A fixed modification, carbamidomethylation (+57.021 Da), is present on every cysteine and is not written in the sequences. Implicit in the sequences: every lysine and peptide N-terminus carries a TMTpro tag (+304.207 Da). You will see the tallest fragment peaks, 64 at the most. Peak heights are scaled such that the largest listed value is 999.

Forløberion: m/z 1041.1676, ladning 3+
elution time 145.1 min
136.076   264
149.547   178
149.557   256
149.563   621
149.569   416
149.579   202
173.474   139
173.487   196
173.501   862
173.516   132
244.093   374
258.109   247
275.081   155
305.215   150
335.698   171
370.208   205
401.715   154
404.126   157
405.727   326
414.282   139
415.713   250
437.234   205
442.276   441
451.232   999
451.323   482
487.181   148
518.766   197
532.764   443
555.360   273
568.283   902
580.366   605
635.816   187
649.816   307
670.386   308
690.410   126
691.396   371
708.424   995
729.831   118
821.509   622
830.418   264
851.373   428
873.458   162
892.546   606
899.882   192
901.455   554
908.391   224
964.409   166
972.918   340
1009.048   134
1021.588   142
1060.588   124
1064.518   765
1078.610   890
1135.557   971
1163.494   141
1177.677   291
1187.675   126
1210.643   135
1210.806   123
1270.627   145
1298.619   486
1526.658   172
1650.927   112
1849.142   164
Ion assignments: Imm-Y 136.076, int NE 244.093, int QE 258.109, int CN 275.081, tag ion 305.215, b3^2 335.698, int CNE 404.126, a1 414.282, b4^2 415.713, b1 442.276, b5^2 451.232, y1 451.323, int NENE 487.181, b6^2 532.764, b2 555.360, b7^2 568.283, y2 580.366, b8^2 649.816, b3 670.386, y3-18 690.410, y3-17 691.396, y3 708.424, b9^2 729.831, y4 821.509, b4 830.418, b11^2 851.373, a5 873.458, y5 892.546, b12-17^2 899.882, b5 901.455, b12^2 908.391, b13-17^2 964.409, b13^2 972.918, y6 1021.588, b6 1064.518, y7 1078.610, b7 1135.557, y8 1177.677, a8 1270.627, b8 1298.619
Top hit: HIDCAYAYCNENEVGEAIQEK [0.99]
Modified residues: only the fixed ones | Elemental formula: C121[13C]14H207N31[15N]4O45S2 | Monoisotopic mass: 3120.4778 Da | Mass error: +1.0 ppm | Intensity explained: 74% | Bond coverage: 19 of 20 | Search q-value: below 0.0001 | Protein match: Aldose reductase-related protein 2 (Akr1b8, P45377) | Protein's organism: Mus musculus | Precursor neutral mass: 3120.481 Da | Residues the ladder does not order: N10-E11

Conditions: Sample: Mus musculus. Proteins were proteolysed with trypsin. Instrument = Orbitrap Fusion; fragmentation = HCD.